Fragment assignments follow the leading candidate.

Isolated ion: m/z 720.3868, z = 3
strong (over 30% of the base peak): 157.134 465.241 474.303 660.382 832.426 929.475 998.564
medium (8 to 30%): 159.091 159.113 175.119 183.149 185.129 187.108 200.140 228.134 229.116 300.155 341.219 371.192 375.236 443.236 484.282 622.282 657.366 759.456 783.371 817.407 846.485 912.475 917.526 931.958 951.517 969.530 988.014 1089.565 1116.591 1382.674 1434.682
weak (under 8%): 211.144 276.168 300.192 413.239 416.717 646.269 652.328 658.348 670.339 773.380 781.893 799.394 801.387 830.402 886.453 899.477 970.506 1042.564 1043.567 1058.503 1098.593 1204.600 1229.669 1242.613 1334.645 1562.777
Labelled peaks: y_1 at 175.12; y_2 at 276.17; y_3 at 375.24; y_4 at 474.30; y_5 at 660.38; y_6 at 759.46; y_7 at 846.49; y_8 at 917.53; y_10 at 1089.57; y_11 at 1204.60; y_13 at 1434.68; y_14 at 1562.78; y_14(2+) at 781.89; y_18(2+) at 988.01; b_2 at 185.13; b_4 at 413.24; b_5 at 484.28; b_12 at 1242.61; y_14-NH3(2+) at 773.38; b_14-H2O at 1382.67; a_2 at 157.13; internal IDA at 300.16; imm. W at 159.09
Matches: {"AIIDAIKTEDGDASVWVVTR": "90%"}
PTMs: none; Precursor mass error: +5.4 ppm; Share of listed intensity explained: 41%; Backbone bonds with an ion: 15 of 19; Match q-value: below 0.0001; Protein: Short-chain dehydrogenase (A0A7M7TBH7); Protein's organism: Nasonia vitripennis; Precursor neutral mass: 2158.139 Da; Residues whose order the peaks leave open: A1-I2, I3-D4, T8-E9, G11-D12
Probable co-eluting peptide: SVIPEKDVTFLPPITQMDK, charge 3, m/z 720.05; its peaks: b_2 at 187.11; b_3 at 300.19; y_5 at 622.28; y_7 at 832.43; y_8 at 929.48; b_9 at 969.53; y_9 at 1042.56; b_10 at 1116.59

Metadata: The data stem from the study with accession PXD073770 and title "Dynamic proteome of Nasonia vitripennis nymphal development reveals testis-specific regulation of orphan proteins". The specimen is from Nasonia vitripennis. Protein digestion was performed with trypsin. Data were collected on Q Exactive HF.